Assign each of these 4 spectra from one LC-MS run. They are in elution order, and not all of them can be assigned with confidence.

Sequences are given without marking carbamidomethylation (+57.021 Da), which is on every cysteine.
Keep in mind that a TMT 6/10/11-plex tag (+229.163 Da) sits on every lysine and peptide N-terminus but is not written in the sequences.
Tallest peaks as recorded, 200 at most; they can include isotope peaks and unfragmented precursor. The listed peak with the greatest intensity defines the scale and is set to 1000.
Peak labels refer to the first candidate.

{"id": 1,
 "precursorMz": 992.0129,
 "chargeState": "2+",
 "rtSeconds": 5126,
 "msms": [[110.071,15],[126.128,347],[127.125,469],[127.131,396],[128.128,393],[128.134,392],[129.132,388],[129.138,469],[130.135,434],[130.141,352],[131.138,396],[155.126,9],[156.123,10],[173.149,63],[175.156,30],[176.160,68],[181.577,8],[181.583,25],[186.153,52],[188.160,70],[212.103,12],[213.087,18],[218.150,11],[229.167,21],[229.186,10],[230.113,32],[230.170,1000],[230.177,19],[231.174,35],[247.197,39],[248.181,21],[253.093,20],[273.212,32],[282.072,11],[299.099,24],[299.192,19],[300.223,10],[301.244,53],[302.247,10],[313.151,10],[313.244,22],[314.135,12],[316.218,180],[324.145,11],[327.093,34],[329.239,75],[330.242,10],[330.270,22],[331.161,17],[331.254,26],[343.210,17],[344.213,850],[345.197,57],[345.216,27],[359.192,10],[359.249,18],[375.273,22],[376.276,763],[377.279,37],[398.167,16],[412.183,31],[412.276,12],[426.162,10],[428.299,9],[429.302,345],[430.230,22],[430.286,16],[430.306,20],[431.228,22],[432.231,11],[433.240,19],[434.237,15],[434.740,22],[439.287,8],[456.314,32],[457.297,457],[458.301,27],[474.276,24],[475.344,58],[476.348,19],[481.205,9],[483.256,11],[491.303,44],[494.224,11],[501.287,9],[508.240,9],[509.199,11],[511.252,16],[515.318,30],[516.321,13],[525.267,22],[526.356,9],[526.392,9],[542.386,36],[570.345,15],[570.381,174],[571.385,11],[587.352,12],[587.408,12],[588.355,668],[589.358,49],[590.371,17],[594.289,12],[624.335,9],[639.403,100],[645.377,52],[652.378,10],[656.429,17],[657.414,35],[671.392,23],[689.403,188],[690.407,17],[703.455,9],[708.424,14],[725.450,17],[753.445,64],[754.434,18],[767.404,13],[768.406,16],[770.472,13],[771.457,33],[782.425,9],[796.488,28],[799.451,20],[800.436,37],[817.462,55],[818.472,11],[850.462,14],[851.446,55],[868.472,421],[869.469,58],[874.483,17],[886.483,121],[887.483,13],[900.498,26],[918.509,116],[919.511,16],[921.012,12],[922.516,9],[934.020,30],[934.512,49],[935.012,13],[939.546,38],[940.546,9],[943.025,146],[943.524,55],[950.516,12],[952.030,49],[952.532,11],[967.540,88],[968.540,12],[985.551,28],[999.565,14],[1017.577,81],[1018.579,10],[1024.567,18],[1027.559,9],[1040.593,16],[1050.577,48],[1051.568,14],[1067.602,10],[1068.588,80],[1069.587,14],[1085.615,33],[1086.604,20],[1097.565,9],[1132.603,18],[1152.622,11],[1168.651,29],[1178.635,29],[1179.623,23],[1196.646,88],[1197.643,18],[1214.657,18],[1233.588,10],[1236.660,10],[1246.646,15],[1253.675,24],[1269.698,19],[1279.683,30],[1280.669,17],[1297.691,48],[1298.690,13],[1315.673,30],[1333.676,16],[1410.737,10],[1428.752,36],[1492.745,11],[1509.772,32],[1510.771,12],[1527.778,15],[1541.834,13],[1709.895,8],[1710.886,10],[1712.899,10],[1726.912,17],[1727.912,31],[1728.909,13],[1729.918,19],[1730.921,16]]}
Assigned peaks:
376.276  y1 +K
491.303  y2 +D
588.355  y3 +P
689.403  y4 +T
817.462  y5 +Q
918.509  y6 +T
1017.577  y7 +V
1132.603  y8 +D
1246.646  y9 +N
344.213  b1 +N
457.297  b2 +I
570.381  b3 +L
359.249  y1-NH3
474.276  y2-NH3
570.345  y3-H2O
671.392  y4-H2O
799.451  y5-H2O
800.436  y5-NH3
900.498  y6-H2O
999.565  y7-H2O
1315.673  y10-H3PO4
1428.752  y11-H3PO4
1541.834  y12-H3PO4
439.287  b2-H2O
639.403  b4-H3PO4
753.445  b5-H3PO4
868.472  b6-H3PO4
967.540  b7-H3PO4
1068.588  b8-H3PO4
1196.646  b9-H3PO4
1297.691  b10-H3PO4
1509.772  b12-H3PO4
316.218  a1
429.302  a2
542.386  a3
943.025  precursor-H3PO4^2+
212.103  TQ-H2O internal
213.087  PD internal
230.113  TQ internal
313.151  TQT-H2O internal
314.135  TPD internal
331.161  TQT internal
430.230  VTQT internal
230.170  tag ion
126.128  reporter ion
127.125  reporter ion
127.131  reporter ion
128.128  reporter ion
128.134  reporter ion
129.132  reporter ion
129.138  reporter ion
130.135  reporter ion
130.141  reporter ion
131.138  reporter ion
231.174  tag ion isotope
345.216  b1 isotope
377.279  y1 isotope
430.306  a2 isotope
458.301  b2 isotope
571.385  b3 isotope
589.358  y3 isotope
690.407  y4 isotope
818.472  y5 isotope
869.469  b6-H3PO4 isotope
919.511  y6 isotope
943.524  precursor-H3PO4^2+ isotope
968.540  b7-H3PO4 isotope
1018.579  y7 isotope
1069.587  b8-H3PO4 isotope
1197.643  b9-H3PO4 isotope
1298.690  b10-H3PO4 isotope
1510.771  b12-H3PO4 isotope
Top hit: NILS(ph)NDVTQTPDK - 95%
Elemental formula: C76[13C]8H142N19[15N]2O31P
Calculated monoisotopic mass: 1982.0127 Da

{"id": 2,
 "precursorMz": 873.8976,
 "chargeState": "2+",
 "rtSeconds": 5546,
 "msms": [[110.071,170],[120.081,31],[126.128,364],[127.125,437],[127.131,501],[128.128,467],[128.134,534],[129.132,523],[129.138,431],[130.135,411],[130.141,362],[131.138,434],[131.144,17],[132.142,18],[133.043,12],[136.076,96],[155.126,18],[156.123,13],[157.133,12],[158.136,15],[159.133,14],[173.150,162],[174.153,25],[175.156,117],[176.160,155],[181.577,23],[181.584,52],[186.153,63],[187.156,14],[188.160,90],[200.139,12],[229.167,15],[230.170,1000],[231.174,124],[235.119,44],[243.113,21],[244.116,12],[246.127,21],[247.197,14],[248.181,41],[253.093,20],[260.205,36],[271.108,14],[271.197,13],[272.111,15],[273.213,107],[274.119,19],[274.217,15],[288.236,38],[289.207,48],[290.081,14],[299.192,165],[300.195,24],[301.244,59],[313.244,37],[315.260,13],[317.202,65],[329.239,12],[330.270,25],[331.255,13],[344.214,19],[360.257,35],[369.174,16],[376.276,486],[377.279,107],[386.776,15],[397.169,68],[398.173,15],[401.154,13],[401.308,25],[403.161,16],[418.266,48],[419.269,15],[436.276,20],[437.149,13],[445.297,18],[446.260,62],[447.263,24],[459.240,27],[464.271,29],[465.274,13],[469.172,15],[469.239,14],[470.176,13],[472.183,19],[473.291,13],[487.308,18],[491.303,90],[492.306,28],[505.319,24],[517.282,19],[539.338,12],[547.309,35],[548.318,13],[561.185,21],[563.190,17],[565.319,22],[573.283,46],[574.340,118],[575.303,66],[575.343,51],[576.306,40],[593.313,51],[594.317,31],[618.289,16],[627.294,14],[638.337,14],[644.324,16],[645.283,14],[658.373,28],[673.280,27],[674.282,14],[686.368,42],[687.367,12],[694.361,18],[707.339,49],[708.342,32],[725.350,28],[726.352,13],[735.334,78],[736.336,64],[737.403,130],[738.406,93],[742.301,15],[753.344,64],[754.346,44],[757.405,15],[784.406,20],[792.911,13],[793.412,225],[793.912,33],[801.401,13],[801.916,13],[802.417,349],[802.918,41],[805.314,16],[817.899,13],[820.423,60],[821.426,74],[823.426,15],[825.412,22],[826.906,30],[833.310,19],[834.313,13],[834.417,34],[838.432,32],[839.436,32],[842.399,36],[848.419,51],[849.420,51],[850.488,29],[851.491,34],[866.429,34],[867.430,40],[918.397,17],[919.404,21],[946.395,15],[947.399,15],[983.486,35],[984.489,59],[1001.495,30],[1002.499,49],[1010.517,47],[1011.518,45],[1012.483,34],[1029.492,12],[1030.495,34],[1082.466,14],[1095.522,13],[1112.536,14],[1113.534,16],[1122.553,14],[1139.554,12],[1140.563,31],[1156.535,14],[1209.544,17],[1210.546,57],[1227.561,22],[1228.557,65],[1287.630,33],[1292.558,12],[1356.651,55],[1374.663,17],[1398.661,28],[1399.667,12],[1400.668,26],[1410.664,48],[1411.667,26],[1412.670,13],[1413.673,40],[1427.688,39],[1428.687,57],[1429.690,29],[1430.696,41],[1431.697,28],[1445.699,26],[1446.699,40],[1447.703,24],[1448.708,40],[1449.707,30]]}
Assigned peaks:
376.276  y1 +K
491.303  y2 +D
638.337  y3 +M(ox)
801.401  y4 +Y
397.169  b1 +S(ph)
673.280  b3 +FE
833.310  b4 +C
946.395  b5 +I
473.291  y2-H2O
574.340  y3-CH4SO
737.403  y4-CH4SO
850.488  y5-CH4SO
1010.517  y6-CH4SO
1139.554  y7-CH4SO
446.260  b2-H3PO4
575.303  b3-H3PO4
735.334  b4-H3PO4
848.419  b5-H3PO4
369.174  a1
645.283  a3
805.314  a4
918.397  a5
120.081  imm F
133.043  imm C(cam)
136.076  imm Y
230.170  tag ion
126.128  reporter ion
127.125  reporter ion
127.131  reporter ion
128.128  reporter ion
128.134  reporter ion
129.132  reporter ion
129.138  reporter ion
130.135  reporter ion
130.141  reporter ion
131.138  reporter ion
131.144  reporter ion
132.142  reporter ion isotope
231.174  tag ion isotope
377.279  y1 isotope
398.173  b1 isotope
447.263  b2-H3PO4 isotope
492.306  y2 isotope
575.343  y3-CH4SO isotope
576.306  b3-H3PO4 isotope
674.282  b3 isotope
736.336  b4-H3PO4 isotope
738.406  y4-CH4SO isotope
834.313  b4 isotope
849.420  b5-H3PO4 isotope
947.399  b5 isotope
1011.518  y6-CH4SO isotope
Top hit: S(ph)FECIYM(ox)DK - 60%; SFECIY(ph)M(ox)DK - 40%

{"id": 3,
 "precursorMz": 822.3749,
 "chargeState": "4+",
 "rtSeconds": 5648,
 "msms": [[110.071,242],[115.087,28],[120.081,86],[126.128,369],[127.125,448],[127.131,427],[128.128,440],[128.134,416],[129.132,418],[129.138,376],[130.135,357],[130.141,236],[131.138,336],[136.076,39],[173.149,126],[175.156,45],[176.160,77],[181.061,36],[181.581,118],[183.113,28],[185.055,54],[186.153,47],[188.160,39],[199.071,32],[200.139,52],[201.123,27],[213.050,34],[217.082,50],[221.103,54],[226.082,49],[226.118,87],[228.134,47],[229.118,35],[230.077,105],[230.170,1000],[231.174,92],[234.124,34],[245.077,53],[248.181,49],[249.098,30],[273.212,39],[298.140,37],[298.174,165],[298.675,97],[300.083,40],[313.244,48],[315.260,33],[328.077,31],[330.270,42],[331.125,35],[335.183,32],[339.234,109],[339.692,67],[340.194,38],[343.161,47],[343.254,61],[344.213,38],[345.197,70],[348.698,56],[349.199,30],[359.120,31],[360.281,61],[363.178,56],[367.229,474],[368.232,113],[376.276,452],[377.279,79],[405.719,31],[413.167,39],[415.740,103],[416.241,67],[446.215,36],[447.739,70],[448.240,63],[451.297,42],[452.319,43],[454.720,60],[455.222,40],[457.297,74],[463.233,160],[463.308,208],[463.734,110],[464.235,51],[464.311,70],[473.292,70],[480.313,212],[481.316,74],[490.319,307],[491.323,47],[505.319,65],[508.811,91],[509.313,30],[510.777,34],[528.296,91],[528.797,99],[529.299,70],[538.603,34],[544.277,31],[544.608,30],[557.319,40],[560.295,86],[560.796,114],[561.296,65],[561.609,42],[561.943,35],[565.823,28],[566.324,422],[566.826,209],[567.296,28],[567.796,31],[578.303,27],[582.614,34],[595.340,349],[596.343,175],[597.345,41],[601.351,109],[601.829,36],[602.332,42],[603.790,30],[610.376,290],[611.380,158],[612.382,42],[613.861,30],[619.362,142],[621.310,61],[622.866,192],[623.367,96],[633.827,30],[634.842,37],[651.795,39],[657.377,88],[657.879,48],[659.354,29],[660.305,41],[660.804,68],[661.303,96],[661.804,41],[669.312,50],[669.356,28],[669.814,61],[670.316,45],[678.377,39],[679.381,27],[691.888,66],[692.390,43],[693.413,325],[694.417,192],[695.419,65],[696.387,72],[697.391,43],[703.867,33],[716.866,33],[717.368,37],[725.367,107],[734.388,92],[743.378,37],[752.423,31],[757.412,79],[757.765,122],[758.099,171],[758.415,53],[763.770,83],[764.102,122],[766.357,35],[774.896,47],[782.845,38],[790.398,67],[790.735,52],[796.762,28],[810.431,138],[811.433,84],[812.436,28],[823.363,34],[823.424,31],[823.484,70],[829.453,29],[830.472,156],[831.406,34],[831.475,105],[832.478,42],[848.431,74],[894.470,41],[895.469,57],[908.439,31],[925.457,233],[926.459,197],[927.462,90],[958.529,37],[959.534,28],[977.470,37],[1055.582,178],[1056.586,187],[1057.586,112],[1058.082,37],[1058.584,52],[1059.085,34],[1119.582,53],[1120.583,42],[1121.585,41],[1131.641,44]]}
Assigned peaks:
376.276  y1 +K
463.308  y2 +S
610.376  y3 +F
757.412  y4 +M(ox)
894.470  y5 +H
447.739  y5^2+
1119.582  y7 +PQ
560.295  y7^2+
633.827  y8^2+ +F
367.229  b1 +H
480.313  b2 +I
595.340  b3 +D
298.174  b3^2+
696.387  b4 +T
348.698  b4^2+
810.431  b5 +N
405.719  b5^2+
925.457  b6 +D
463.233  b6^2+
693.413  y4-CH4SO
830.472  y5-CH4SO
415.740  y5-CH4SO^2+
958.529  y6-CH4SO
1055.582  y7-CH4SO
528.296  y7-CH4SO^2+
601.829  y8-CH4SO^2+
678.377  b4-H2O
339.692  b4-H2O^2+
908.439  b6-NH3
454.720  b6-NH3^2+
669.312  b10-H3PO4^2+
339.234  a1
452.319  a2
331.125  DTN internal
343.161  NDL internal
359.120  DEN internal
363.178  PQH internal
110.071  imm H
120.081  imm F
230.170  tag ion
126.128  reporter ion
127.125  reporter ion
127.131  reporter ion
128.128  reporter ion
128.134  reporter ion
129.132  reporter ion
129.138  reporter ion
130.135  reporter ion
130.141  reporter ion
131.138  reporter ion
231.174  tag ion isotope
298.675  b3^2+ isotope
340.194  b4-H2O^2+ isotope
349.199  b4^2+ isotope
368.232  b1 isotope
377.279  y1 isotope
416.241  y5-CH4SO^2+ isotope
448.240  y5^2+ isotope
455.222  b6-NH3^2+ isotope
463.734  b6^2+ isotope
464.235  b6^2+ 2nd isotope
464.311  y2 isotope
481.316  b2 isotope
528.797  y7-CH4SO^2+ isotope
529.299  y7-CH4SO^2+ 2nd isotope
560.796  y7^2+ isotope
561.296  y7^2+ 2nd isotope
596.343  b3 isotope
597.345  b3 2nd isotope
602.332  y8-CH4SO^2+ isotope
611.380  y3 isotope
612.382  y3 2nd isotope
669.814  b10-H3PO4^2+ isotope
670.316  b10-H3PO4^2+ 2nd isotope
679.381  b4-H2O isotope
694.417  y4-CH4SO isotope
695.419  y4-CH4SO 2nd isotope
697.391  b4 isotope
758.415  y4 isotope
811.433  b5 isotope
812.436  b5 2nd isotope
831.475  y5-CH4SO isotope
832.478  y5-CH4SO 2nd isotope
926.459  b6 isotope
927.462  b6 2nd isotope
959.534  y6-CH4SO isotope
1056.586  y7-CH4SO isotope
1057.586  y7-CH4SO 2nd isotope
1058.584  y7-CH4SO 3rd isotope
1120.583  y7 isotope
1121.585  y7 2nd isotope
Top hit: HIDTNDLS(ph)DDENLDNFPQHM(ox)FSK - 99%
Elemental formula: C132[13C]8H211N34[15N]2O51PS
Calculated monoisotopic mass: 3285.4691 Da

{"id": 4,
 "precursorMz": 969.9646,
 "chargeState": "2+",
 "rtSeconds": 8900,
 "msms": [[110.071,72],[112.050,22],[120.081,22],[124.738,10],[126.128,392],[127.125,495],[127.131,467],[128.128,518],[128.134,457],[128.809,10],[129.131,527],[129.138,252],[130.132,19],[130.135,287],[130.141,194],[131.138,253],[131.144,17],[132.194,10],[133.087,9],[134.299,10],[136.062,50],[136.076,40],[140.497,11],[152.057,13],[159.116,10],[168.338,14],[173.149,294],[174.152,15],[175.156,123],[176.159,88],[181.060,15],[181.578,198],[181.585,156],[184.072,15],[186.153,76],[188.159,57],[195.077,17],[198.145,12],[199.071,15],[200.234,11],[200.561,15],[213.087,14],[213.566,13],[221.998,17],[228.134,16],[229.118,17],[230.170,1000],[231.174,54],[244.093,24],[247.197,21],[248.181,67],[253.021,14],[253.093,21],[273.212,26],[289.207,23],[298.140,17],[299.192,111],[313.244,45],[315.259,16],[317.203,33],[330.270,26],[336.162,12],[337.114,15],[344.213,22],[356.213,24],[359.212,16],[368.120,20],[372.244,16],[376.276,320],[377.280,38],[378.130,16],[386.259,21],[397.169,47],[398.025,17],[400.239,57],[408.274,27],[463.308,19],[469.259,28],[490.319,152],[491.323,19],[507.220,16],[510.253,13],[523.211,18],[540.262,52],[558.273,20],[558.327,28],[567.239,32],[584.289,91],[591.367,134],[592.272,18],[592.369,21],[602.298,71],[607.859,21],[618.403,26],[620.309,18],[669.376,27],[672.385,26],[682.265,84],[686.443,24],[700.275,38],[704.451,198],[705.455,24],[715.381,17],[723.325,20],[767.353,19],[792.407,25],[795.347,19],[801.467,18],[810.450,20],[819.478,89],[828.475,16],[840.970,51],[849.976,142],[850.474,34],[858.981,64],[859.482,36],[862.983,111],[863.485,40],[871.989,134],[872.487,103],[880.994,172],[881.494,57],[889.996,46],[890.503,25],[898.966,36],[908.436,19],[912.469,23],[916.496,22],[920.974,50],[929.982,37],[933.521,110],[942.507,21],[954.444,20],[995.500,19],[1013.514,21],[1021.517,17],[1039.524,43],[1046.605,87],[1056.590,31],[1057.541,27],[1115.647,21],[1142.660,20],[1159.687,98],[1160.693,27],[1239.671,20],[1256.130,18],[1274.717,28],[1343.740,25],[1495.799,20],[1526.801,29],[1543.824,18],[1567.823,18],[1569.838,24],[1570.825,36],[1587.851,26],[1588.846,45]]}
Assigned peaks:
376.276  y1 +K
490.319  y2 +N
591.367  y3 +T
704.451  y4 +L
819.478  y5 +D
933.521  y6 +N
1046.605  y7 +L
1159.687  y8 +L
1274.717  y9 +D
397.169  b1 +S(ph)
686.443  y4-H2O
801.467  y5-H2O
916.496  y6-NH3
1142.660  y8-NH3
1343.740  y10-H3PO4
400.239  b2-H3PO4
567.239  b3-H3PO4
682.265  b4-H3PO4
795.347  b5-H3PO4
908.436  b6-H3PO4
920.974  precursor-H3PO4^2+
230.170  tag ion
126.128  reporter ion
127.125  reporter ion
127.131  reporter ion
128.128  reporter ion
128.134  reporter ion
129.131  reporter ion
129.138  reporter ion
130.132  reporter ion
130.135  reporter ion
130.141  reporter ion
131.138  reporter ion
131.144  reporter ion
231.174  tag ion isotope
377.280  y1 isotope
491.323  y2 isotope
592.369  y3 isotope
705.455  y4 isotope
1160.693  y8 isotope
Top hit: S(ph)TS(ph)DLLNDLTNK - 80%; ST(ph)S(ph)DLLNDLTNK - 15%

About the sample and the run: The sample originates from Plasmodium falciparum 3D7. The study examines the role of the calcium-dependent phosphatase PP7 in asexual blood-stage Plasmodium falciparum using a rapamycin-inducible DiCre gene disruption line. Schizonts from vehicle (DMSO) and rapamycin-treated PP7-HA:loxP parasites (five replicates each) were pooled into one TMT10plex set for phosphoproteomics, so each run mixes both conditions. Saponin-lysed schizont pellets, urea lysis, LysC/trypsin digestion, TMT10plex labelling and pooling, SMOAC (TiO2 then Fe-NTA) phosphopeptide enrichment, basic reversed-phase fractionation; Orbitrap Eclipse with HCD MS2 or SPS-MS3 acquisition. Experimental condition: strain: 3D7 DiCre PP7-HA:loxP; material: schizonts (saponin-lysed parasite pellet); medium: RPMI 1640 with Albumax II in human erythrocytes; extract: SMOAC phosphopeptide enrichment, basic reversed-phase fractionation; tmt channels: vehicle (DMSO) vs rapamycin-induced PP7 disruption, 5 each; fraction: fraction 4. Cleaved with trypsin. Note that the data were acquired on Orbitrap Eclipse with HCD fragmentation.